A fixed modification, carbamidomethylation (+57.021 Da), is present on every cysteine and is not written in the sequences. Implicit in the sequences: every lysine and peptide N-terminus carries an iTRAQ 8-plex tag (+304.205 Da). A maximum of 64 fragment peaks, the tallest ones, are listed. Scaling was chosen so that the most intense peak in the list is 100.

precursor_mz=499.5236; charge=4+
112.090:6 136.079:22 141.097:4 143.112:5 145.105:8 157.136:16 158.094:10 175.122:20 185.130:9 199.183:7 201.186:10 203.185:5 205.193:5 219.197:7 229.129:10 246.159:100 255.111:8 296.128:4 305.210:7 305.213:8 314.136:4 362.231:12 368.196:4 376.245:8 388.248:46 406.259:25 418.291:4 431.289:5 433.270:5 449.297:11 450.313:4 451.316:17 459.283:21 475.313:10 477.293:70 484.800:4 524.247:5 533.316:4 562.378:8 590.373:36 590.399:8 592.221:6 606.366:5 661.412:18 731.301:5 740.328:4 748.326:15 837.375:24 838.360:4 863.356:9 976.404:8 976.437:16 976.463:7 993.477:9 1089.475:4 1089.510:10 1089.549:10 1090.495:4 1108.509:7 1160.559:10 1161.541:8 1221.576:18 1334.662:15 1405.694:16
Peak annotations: 136.079 Y immonium | 158.094 y1-NH3 | 175.122 y1 | 185.130 AL internal | 229.129 y2-NH3 | 246.159 y2 | 305.213 tag ion | 314.136 PSE internal | 406.259 b1 | 449.297 a2 | 459.283 b2-H2O | 477.293 b2 | 524.247 y4 | 562.378 a3 | 590.373 b3 | 592.221 PSEYD internal | 661.412 b4 | 740.328 y6 | 837.375 y7 | 976.437 y8-NH3 | 993.477 y8 | 1090.495 y9-H2O | 1108.509 y9 | 1221.576 y10 | 1334.662 y11 | 1405.694 y12
Assignment: TALALLDRPSEYDAR
Conf.: 99%
Not ruled out: none
Precursor mass error: -4.3 ppm
Intensity explained: 61%
Backbone bonds with an ion: 12 of 14
Neutral mass: 1994.065 Da
Residues whose order the peaks leave open: S10-E11, Y12-D13

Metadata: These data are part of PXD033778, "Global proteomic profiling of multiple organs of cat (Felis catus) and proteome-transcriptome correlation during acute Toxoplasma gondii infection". Sampled organism(s): Felis catus. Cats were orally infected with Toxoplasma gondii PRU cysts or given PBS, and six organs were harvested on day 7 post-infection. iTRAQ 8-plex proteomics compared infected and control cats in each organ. The sample: time: 7 days post-infection. The proteins had been digested by trypsin. Run on TripleTOF 5600.